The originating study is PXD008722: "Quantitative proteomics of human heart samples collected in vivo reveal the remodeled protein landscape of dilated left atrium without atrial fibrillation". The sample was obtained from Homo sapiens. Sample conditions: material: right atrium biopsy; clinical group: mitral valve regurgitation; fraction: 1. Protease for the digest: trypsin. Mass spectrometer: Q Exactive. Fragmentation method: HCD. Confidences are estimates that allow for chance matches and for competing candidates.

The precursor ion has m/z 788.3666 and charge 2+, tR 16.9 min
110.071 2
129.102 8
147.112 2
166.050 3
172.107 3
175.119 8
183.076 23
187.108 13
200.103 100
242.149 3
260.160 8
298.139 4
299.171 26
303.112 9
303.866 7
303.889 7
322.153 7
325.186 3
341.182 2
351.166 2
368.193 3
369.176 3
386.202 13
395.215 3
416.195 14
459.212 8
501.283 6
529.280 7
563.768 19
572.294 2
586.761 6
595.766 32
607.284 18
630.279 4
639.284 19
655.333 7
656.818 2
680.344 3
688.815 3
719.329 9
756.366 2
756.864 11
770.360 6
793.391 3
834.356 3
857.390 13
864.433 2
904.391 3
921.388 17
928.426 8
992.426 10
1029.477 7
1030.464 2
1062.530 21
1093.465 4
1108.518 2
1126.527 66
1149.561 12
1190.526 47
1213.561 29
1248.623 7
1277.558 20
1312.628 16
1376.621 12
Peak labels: 175.12 y(1), 322.15 y(2), 459.21 y(3), 572.29 y(4), 719.33 y(5), 834.36 y(6), 921.39 y(7), 992.43 y(8), 1093.47 y(9), 1190.53 y(10), 595.77 y(10)²⁺, 1277.56 y(11), 639.28 y(11)²⁺, 1376.62 y(12), 688.82 y(12)²⁺, 200.10 b(2), 299.17 b(3), 386.20 b(4), 655.33 b(7), 857.39 b(9), 395.22 y(3)-CH4SO, 770.36 y(6)-CH4SO, 928.43 y(8)-CH4SO, 1029.48 y(9)-CH4SO, 1126.53 y(10)-CH4SO, 563.77 y(10)-CH4SO²⁺, 586.76 y(10)-H2O²⁺, 1213.56 y(11)-CH4SO, 607.28 y(11)-CH4SO²⁺, 630.28 y(11)-H2O²⁺, 1312.63 y(12)-CH4SO, 656.82 y(12)-CH4SO²⁺, 183.08 b(2)-NH3, 368.19 b(4)-H2O, 369.18 b(4)-NH3, 172.11 a(2), 756.37 parent-CH4SO²⁺, 187.11 int VS, 110.07 imm(H)
Candidate: AQVSPTASDM(+15.99)LHM(+15.99)R
How sure: 99%
Calculated mass: 1574.7181 Da | Share of listed intensity explained: 80% | Organism: Homo sapiens | Order not shown by the fragments: A1-Q2